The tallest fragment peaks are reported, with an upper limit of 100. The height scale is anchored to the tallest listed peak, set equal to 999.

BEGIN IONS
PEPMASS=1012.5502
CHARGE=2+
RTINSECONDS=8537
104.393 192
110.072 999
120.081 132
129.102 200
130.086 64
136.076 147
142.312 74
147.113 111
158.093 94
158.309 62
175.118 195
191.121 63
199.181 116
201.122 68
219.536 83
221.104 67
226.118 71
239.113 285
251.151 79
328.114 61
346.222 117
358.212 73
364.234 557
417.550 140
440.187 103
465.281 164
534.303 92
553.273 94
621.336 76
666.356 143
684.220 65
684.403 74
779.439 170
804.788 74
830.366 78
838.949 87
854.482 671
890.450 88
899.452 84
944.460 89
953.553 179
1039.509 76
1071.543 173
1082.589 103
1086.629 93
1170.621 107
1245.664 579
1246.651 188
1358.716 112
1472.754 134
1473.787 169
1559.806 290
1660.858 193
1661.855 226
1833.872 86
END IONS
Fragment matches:
- y1 +R, 175.12
- y8, 854.48
- y9 +V, 953.55
- y10 +E, 1082.59
- y11 +Y, 1245.66
- y14 +SNI, 1559.81
- y15 +T, 1660.86
- y16++ +H, 899.45
- b3 +LIH, 364.23
- b4 +T, 465.28
- b6 +SN, 666.36
- b7 +I, 779.44
- b9 +YE, 1071.54
- b10 +V, 1170.62
- y1-NH3, 158.09
- y16-H2O++, 890.45
- b3-H2O, 346.22
- b5-H2O, 534.30
- a2, 199.18
- internal HT-H2O, 221.10
- internal PQ, 226.12
- internal HT, 239.11
- internal IH, 251.15
- internal HTSN, 440.19
- Imm-H, 110.07
- Imm-Y, 136.08
- y15 isotope, 1661.86
Leading candidate: LIHTSNIYEVPQQAALAR
Estimated probability: 0.99
Calculated mass: 2023.0851 Da; Matched intensity: 68%; Bonds covered: 9 of 17; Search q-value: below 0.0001; Species: Bordetella bronchiseptica; Precursor neutral mass: 2023.086 Da; Stretches of unproven order: S5-N6, P11-A17

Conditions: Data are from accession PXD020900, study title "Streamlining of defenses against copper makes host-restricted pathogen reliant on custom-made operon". The sample derives from Bordetella bronchiseptica. The sample: material: cells; medium: Stainer-Scholte medium. The digestion used trypsin. Spectrometer: Q Exactive.